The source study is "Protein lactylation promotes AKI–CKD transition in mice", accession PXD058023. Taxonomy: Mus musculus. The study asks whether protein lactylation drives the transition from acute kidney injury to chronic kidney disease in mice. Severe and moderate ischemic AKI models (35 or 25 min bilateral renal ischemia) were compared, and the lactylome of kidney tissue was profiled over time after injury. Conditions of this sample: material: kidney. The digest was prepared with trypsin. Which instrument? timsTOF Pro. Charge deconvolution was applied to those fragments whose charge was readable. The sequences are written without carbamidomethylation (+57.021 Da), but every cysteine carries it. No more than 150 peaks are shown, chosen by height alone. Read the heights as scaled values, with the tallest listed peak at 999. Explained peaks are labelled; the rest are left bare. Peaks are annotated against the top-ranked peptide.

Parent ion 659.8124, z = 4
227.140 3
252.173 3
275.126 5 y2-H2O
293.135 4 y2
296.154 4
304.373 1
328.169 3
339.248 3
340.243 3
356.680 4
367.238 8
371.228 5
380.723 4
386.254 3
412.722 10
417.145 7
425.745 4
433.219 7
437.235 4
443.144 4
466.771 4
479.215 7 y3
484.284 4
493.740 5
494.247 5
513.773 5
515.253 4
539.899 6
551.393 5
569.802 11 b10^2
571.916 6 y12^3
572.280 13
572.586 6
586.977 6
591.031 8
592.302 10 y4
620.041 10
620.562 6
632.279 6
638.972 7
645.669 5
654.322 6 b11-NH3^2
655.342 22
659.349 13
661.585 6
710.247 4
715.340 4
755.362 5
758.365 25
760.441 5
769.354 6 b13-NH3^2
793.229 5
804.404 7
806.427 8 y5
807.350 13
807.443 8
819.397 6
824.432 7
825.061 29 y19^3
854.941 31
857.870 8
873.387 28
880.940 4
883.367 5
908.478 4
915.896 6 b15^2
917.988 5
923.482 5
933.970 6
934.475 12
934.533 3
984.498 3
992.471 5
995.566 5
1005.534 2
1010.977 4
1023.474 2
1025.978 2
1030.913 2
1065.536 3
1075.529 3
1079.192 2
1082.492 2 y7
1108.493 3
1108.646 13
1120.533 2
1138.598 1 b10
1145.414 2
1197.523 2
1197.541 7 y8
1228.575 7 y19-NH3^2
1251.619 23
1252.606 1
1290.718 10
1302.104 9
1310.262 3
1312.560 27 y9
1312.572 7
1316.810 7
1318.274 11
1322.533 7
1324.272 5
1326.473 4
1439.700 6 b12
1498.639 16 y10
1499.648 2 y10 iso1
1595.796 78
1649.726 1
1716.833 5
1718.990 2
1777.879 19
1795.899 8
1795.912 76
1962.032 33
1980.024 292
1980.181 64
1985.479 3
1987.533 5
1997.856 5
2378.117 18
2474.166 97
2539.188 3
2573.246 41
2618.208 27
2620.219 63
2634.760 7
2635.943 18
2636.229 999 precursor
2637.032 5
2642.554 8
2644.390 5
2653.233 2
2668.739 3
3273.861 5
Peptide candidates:
1. YPIEHGIITNWDDM[+15.9949]EK[+86.0368]IWHH - 40%
Neutral mass: 2635.220 Da